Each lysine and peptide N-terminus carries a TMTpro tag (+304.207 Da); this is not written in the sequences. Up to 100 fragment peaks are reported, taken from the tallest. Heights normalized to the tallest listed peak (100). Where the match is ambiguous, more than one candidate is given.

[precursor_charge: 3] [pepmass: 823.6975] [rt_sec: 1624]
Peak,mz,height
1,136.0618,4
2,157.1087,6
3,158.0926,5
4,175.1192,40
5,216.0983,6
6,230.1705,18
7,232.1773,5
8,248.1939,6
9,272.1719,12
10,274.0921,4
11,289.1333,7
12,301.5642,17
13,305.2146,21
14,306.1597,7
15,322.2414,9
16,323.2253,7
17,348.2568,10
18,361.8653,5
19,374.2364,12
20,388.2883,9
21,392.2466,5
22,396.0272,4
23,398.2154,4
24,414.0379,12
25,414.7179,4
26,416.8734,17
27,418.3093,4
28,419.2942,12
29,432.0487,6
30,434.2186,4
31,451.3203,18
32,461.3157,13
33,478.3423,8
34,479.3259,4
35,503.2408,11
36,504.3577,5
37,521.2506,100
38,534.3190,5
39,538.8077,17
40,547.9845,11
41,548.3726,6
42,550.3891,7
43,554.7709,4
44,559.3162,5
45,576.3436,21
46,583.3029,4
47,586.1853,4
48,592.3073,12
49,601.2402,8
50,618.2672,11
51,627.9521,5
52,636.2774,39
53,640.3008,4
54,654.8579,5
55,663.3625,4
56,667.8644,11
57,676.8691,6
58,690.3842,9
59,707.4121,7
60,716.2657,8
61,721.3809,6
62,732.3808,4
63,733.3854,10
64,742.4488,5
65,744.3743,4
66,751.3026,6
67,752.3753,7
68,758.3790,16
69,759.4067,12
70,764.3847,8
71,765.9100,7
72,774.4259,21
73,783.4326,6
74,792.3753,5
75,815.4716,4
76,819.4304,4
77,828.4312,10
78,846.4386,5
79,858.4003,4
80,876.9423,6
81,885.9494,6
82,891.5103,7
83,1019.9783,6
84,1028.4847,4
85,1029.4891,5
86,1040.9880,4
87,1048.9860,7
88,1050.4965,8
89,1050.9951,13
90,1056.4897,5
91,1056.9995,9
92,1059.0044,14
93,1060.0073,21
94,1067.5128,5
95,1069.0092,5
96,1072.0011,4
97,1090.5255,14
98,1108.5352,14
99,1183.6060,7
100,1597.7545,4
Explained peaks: y1-H2O = 157.11; y1-NH3 = 158.09; y1 = 175.12; y2-NH3 = 289.13; cleaved tag = 305.21; y2 = 306.16; y3 = 434.22; b1 = 461.32; y4-H2O = 503.24; y4 = 521.25; b2-NH3 = 559.32; b2 = 576.34; y7-H2O(2+) = 583.30; y7(2+) = 592.31; y5-H2O = 618.27; y5 = 636.28; internal-DKD = 663.36; b3 = 690.38; y6 = 751.30; b4-H3PO4 = 759.41; y7 = 1183.61
Candidate: RDNS[Phospho]S[Phospho]FDKDDSQMR
ID confidence: 60%
Also possible: RDNS[Phospho]SFDKDDS[Phospho]QMR (confidence 20%); RDNSS[Phospho]FDKDDS[Phospho]QMR (confidence 15%)
The fragments leave the site open.

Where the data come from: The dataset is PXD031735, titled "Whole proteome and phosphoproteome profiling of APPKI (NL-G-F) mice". The specimen is from Mus musculus. Recorded for this sample: material: brain. The peptides result from digestion with trypsin. Precursors were fragmented using HCD; instrument: Q Exactive HF.